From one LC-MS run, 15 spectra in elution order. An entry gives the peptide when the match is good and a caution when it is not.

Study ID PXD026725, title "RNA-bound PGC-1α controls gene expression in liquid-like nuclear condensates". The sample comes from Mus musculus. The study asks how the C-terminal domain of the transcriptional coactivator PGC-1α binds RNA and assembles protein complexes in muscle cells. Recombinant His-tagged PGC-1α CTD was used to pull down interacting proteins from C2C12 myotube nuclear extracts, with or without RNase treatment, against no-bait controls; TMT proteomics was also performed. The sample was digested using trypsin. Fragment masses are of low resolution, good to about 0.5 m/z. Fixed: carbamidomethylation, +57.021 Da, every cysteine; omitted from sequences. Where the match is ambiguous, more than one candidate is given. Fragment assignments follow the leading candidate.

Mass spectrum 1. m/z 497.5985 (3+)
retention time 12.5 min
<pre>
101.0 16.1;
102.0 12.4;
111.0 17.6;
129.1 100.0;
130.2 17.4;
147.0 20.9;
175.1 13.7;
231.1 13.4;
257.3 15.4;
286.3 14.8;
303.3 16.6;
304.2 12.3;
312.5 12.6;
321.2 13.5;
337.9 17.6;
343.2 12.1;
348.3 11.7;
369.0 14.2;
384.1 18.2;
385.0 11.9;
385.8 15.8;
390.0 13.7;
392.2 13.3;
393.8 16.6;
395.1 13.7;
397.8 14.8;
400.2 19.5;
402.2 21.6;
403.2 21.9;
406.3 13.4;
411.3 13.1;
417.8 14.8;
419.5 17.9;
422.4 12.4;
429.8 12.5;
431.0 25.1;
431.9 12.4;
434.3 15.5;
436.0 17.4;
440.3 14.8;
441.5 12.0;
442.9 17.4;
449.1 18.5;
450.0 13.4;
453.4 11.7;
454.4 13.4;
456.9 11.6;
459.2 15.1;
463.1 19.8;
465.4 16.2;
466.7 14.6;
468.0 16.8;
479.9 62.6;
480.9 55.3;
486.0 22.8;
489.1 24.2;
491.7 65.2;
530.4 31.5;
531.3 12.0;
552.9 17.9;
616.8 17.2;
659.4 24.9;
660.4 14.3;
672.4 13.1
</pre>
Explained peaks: none made
Best hit: no confident match

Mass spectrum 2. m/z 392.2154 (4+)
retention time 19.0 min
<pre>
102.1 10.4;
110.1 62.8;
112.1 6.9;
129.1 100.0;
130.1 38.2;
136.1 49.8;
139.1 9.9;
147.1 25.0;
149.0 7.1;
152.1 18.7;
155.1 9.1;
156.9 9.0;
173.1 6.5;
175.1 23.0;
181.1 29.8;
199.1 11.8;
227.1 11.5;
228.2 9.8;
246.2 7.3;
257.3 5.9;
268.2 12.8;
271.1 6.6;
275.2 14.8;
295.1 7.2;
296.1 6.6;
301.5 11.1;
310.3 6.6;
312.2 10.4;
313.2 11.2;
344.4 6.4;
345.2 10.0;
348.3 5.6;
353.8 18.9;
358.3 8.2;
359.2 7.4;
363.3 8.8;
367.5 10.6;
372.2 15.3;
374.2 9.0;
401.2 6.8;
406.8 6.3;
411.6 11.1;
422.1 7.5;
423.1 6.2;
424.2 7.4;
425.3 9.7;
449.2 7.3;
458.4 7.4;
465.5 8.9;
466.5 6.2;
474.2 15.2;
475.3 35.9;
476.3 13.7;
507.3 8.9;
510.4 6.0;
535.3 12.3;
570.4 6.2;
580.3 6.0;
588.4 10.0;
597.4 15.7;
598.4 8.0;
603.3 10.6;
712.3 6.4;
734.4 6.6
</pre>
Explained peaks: none made
Best hit: not identified

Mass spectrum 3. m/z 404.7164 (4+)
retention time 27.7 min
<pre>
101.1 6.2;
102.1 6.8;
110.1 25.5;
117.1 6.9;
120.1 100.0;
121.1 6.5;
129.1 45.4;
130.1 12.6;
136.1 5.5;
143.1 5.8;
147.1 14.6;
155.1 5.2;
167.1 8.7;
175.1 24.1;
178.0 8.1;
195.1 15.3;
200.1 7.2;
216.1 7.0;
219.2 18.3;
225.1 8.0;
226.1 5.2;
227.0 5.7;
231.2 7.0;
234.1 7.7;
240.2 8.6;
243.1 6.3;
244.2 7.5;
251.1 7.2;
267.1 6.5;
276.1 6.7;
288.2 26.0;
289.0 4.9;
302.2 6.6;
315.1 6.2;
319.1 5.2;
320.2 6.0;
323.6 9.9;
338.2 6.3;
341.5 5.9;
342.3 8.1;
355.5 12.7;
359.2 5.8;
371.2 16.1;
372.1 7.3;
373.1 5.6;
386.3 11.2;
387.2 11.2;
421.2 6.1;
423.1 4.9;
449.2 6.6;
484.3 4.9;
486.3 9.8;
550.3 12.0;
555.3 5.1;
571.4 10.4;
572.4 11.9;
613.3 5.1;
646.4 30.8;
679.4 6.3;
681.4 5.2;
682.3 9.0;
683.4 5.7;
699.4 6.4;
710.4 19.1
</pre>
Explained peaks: none made
Best hit: no peptide assigned

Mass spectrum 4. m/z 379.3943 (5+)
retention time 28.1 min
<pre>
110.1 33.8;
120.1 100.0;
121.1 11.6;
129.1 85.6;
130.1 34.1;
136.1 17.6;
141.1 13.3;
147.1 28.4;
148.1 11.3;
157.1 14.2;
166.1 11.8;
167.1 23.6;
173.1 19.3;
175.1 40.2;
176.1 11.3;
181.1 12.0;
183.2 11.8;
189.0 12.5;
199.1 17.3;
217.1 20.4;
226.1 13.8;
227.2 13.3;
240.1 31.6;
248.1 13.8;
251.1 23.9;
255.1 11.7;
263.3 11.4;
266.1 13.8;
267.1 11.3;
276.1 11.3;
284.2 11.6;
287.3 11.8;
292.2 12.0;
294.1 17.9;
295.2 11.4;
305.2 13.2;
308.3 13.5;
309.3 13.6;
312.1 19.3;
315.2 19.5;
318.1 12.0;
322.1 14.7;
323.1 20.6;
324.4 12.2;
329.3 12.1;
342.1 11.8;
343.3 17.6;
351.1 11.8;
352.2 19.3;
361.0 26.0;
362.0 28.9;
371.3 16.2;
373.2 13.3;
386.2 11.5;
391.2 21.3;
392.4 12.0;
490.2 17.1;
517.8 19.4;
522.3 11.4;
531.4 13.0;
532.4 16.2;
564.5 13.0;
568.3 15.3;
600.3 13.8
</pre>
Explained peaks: none made
Best hit: none found

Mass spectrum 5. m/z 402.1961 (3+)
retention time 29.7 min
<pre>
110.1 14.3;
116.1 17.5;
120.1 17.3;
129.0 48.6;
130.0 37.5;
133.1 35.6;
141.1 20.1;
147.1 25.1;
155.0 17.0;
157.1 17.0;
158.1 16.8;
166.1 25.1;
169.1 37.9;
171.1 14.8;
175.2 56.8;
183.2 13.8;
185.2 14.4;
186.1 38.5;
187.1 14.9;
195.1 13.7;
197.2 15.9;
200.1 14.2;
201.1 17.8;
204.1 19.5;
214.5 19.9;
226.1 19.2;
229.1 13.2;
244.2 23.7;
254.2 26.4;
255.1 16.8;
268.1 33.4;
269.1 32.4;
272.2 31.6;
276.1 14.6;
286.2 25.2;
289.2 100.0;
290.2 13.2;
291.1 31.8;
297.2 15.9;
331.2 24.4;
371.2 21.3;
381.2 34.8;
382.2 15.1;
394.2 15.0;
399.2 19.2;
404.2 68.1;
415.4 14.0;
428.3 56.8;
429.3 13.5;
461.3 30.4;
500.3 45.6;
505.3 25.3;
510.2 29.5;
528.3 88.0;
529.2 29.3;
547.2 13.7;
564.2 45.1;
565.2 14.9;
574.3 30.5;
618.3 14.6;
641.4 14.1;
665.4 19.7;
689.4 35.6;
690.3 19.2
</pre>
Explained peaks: none made
Best hit: unidentified

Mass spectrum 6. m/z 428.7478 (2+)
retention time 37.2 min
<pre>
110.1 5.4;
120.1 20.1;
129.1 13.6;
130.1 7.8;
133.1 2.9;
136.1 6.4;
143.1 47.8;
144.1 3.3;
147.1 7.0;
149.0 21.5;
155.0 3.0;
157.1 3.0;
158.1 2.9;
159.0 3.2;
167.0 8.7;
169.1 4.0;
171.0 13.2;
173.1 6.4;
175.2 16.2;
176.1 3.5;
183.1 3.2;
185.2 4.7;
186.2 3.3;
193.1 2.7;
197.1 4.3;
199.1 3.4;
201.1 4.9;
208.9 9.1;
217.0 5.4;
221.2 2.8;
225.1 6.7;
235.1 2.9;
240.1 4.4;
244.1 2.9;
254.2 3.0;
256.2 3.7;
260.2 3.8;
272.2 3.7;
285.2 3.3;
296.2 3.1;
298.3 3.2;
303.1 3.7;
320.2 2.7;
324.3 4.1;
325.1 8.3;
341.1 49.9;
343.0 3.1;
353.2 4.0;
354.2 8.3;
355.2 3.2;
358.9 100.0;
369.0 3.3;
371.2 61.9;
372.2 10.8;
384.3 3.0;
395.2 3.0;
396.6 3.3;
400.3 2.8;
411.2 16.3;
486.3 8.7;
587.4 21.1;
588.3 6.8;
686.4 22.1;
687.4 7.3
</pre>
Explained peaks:
ion	m/z
y1 +R	175.2
y5	587.4
y6 +V	686.4
b2 +GI	171.0
y2-H2O	256.2
a2	143.1
y3-NH3 or b4-NH3	354.2
y3 or b4	371.2
y4 or b5	486.3
y5 isotope	588.3
y6 isotope	687.4
Best hit: GIVTDPVR - fairly high, 95%
Precursor mass error: -0.4 ppm; Backbone bonds with an ion: 3 of 7; Protein's organism: Mus musculus

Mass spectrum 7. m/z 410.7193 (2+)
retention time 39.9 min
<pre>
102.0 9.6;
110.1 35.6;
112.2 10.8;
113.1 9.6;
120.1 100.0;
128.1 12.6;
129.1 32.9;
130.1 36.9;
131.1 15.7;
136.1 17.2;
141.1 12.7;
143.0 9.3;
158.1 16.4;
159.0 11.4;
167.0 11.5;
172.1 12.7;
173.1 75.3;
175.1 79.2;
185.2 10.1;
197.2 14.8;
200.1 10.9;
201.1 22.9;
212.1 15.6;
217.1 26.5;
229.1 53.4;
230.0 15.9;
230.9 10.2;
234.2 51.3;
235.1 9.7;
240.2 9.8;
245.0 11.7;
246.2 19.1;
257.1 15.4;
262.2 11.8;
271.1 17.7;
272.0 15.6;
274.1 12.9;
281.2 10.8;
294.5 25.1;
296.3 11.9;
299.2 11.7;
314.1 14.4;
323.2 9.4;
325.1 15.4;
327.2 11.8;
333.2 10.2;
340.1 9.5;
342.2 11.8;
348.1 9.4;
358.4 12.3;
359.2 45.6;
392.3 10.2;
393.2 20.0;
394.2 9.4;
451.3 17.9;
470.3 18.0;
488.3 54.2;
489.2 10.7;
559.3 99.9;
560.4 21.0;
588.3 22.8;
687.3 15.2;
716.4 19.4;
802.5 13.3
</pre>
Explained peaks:
ion	m/z
y1 +R	175.1
y2 +A	246.2
y3 +L	359.2
y4 +E	488.3
y5 +A	559.3
b2 +NF	262.2
b3 +A	333.2
y1-NH3	158.1
y2-NH3	229.1
y3-NH3	342.2
y4-H2O	470.3
a2	234.2
immonium F	120.1
y4 isotope	489.2
y5 isotope	560.4
Best hit: NFAELAR - medium, 75%

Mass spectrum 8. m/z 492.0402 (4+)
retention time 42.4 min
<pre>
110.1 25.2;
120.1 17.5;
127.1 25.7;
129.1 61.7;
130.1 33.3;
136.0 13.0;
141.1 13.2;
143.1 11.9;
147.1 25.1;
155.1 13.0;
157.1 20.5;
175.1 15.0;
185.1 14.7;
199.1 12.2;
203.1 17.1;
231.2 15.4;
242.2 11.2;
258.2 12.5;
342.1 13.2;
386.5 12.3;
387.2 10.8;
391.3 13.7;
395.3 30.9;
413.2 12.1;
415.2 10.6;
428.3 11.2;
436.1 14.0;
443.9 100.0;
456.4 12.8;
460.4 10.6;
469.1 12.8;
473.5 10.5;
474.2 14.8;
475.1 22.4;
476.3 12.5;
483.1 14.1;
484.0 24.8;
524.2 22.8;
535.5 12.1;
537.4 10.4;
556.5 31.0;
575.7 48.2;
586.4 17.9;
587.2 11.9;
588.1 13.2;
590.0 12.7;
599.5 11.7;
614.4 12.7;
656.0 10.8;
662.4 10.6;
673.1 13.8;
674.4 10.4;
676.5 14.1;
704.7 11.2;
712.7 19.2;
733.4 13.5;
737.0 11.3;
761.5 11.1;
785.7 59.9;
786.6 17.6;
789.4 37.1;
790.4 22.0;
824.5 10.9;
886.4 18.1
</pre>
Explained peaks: none made
Best hit: unassigned

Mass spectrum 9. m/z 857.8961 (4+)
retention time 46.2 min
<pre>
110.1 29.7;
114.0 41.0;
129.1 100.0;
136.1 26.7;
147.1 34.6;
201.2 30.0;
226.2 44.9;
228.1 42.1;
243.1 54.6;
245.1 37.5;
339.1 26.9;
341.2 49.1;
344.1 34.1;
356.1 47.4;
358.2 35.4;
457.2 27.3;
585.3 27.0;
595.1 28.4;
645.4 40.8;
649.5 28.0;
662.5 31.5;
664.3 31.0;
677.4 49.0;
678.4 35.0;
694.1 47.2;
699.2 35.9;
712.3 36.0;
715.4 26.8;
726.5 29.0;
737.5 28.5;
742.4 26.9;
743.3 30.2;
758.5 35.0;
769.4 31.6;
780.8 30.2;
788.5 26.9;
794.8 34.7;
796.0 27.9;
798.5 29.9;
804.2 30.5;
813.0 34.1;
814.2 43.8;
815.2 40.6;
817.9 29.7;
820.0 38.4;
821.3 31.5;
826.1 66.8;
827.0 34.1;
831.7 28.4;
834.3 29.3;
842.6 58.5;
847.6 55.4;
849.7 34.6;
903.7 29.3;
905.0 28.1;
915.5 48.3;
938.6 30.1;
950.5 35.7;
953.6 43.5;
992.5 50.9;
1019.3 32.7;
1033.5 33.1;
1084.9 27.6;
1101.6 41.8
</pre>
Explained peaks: none made
Best hit: unknown

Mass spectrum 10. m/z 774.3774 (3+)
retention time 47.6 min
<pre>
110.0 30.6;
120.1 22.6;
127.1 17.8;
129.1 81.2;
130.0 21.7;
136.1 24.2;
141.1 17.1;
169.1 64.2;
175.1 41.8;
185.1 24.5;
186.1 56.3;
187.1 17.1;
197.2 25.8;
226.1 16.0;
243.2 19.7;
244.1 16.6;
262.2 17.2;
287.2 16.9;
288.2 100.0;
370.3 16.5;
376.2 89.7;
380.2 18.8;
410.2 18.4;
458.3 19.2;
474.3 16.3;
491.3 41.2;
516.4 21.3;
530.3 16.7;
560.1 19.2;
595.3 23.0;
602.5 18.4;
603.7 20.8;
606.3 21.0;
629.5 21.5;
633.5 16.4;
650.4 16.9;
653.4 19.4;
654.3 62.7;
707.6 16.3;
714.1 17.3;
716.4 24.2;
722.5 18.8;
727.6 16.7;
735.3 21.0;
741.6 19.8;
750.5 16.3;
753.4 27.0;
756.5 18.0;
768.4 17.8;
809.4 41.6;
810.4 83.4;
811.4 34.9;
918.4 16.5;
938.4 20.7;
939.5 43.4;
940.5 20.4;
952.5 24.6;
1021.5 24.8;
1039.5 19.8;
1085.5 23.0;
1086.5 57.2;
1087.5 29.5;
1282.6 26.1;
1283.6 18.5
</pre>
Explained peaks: none made
Best hit: unknown

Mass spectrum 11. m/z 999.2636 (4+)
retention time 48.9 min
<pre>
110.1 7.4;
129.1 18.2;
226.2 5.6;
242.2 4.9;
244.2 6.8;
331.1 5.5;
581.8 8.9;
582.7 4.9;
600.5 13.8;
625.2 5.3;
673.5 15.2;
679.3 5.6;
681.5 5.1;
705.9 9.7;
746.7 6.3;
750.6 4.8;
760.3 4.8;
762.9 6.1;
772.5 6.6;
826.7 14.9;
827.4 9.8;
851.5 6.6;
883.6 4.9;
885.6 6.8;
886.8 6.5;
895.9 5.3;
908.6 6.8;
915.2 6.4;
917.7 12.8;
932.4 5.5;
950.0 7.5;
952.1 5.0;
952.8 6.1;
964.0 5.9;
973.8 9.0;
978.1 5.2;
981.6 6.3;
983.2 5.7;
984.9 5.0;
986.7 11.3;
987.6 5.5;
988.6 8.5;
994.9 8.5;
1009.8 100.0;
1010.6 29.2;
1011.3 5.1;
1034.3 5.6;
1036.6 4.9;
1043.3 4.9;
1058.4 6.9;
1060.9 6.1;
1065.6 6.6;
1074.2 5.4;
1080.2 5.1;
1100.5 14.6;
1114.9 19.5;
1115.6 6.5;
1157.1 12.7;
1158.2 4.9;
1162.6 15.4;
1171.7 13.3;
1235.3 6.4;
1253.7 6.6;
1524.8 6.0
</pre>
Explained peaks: none made
Best hit: none found

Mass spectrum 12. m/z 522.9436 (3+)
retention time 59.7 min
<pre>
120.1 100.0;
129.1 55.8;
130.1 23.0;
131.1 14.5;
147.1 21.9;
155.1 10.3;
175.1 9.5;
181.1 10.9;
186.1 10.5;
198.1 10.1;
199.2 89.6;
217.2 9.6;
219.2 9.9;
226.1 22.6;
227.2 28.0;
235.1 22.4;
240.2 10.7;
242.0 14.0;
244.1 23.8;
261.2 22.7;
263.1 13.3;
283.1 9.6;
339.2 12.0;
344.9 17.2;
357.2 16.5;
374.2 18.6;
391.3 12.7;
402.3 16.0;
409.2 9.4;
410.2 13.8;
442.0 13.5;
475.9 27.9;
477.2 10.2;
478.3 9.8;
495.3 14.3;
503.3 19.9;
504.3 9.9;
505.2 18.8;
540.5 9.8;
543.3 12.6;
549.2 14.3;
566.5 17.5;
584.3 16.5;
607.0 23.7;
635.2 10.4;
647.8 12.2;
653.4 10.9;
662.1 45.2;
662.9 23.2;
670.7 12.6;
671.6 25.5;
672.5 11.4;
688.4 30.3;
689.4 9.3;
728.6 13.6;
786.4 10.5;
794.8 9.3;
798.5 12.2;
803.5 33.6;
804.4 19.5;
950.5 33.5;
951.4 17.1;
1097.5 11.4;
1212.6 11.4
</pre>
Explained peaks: none made
Best hit: none found

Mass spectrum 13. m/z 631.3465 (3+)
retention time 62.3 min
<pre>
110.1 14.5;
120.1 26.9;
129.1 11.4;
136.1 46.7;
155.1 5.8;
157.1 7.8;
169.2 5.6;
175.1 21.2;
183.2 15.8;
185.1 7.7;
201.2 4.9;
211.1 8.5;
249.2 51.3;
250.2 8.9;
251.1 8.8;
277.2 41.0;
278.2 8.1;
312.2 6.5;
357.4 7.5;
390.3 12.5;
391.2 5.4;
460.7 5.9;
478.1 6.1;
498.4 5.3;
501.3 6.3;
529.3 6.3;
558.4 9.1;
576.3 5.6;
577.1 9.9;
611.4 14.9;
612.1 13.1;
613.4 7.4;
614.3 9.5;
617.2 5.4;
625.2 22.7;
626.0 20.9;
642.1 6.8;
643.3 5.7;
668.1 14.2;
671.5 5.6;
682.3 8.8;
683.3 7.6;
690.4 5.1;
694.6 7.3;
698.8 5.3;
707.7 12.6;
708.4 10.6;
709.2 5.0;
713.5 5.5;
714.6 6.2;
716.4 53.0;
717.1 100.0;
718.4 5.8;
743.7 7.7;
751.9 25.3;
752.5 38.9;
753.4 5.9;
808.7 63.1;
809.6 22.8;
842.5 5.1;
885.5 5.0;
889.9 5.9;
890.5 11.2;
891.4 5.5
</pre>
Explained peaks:
ion	m/z
y1 +R	175.1
y10++	611.4
y11++ +L	668.1
y12++ +P	716.4
y13++ +A	751.9
y14++ +L	808.7
y15++ +Y	889.9
b2 +LY	277.2
b3 +L	390.3
b5 +AP	558.4
y7-NH3	842.5
a2	249.2
immonium F	120.1
immonium Y	136.1
Best hit: LYLAPLTTCGNLPFRR - fairly high, 95%
Precursor mass error: +2.0 ppm; Backbone bonds with an ion: 7 of 15; Protein's organism: Mus musculus

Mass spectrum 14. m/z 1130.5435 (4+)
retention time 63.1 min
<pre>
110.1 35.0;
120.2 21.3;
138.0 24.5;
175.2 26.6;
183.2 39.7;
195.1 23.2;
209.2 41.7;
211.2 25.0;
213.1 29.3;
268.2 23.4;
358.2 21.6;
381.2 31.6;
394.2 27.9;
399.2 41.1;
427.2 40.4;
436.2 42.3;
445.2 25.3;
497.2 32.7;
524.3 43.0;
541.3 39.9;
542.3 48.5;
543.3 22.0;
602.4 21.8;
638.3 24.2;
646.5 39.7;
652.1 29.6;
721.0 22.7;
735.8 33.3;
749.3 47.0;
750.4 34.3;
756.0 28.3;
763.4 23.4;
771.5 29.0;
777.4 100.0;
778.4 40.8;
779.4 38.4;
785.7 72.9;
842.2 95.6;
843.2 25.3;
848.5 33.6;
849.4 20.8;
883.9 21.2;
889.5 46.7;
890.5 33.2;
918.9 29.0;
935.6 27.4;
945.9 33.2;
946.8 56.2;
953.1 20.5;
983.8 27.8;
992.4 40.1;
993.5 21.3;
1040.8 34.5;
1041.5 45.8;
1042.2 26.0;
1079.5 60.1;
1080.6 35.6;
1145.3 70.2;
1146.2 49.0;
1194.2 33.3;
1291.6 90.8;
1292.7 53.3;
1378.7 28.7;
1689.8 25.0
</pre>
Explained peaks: none made
Best hit: no reliable match

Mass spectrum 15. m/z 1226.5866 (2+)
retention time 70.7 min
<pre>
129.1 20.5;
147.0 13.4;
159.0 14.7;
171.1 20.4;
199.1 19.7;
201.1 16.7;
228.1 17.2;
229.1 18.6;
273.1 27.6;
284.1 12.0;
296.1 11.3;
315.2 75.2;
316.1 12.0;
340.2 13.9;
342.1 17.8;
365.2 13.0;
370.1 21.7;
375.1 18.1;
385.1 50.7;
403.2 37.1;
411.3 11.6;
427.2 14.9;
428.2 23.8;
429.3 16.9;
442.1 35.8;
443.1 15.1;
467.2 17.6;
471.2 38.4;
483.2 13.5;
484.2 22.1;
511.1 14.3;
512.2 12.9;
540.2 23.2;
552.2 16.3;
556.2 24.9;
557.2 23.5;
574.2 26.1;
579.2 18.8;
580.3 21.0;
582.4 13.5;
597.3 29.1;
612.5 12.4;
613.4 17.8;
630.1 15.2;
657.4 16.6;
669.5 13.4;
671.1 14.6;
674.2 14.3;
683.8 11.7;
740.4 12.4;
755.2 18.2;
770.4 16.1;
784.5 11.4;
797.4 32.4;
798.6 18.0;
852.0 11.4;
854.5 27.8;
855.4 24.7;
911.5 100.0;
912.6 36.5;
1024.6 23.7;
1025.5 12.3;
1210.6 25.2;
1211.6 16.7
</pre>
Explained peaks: none made
Best hit: no reliable match